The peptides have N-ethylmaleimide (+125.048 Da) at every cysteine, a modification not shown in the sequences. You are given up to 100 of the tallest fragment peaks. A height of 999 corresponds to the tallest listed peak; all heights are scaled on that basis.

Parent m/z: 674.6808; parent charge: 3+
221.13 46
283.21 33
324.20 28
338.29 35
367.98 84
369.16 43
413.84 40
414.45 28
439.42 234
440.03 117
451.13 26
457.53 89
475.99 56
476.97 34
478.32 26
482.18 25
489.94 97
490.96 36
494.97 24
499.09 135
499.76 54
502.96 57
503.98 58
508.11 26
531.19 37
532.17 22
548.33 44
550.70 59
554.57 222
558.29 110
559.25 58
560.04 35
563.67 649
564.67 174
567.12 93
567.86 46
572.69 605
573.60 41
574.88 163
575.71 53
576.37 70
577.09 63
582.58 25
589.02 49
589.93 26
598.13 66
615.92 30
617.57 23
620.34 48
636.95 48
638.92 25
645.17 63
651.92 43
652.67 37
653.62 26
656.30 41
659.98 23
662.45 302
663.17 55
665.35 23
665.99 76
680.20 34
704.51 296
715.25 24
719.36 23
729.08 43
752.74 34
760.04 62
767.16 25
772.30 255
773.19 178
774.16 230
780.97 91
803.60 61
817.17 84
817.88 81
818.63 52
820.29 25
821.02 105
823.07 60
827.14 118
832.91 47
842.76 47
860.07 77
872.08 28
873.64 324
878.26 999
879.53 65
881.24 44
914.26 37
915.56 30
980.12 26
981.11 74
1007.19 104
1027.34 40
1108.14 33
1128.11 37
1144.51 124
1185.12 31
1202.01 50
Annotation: {"451.13": "y3 +IYR", "680.20": "y6 +DGG", "780.97": "y7 +T", "878.26": "y8 +P", "439.42": "y8++", "1007.19": "y9 +E", "1108.14": "y10 +T", "554.57": "y10++", "482.18": "b4", "827.14": "b7 +FVV", "914.26": "b8 +S", "457.53": "b8++", "1144.51": "b10 +TE", "572.69": "b10++", "489.94": "y4-H2O", "499.09": "b9-H2O++", "563.67": "b10-H2O++", "490.96": "y4-H2O 13C"}
Best candidate: VRPEFVVSTEPTDGGIYR 0.99
Elemental formula: C90H140N24O29
Monoisotopic mass: 2021.0218 Da
Mass error: -0.6 ppm
Backbone bonds with an ion: 8 of 17
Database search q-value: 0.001
Neutral mass: 2021.021 Da

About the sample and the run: Proteolysis was carried out with trypsin. These are CID spectra acquired on Orbitrap Fusion Lumos. Fragments were measured at unit resolution, so match them within 0.5 m/z.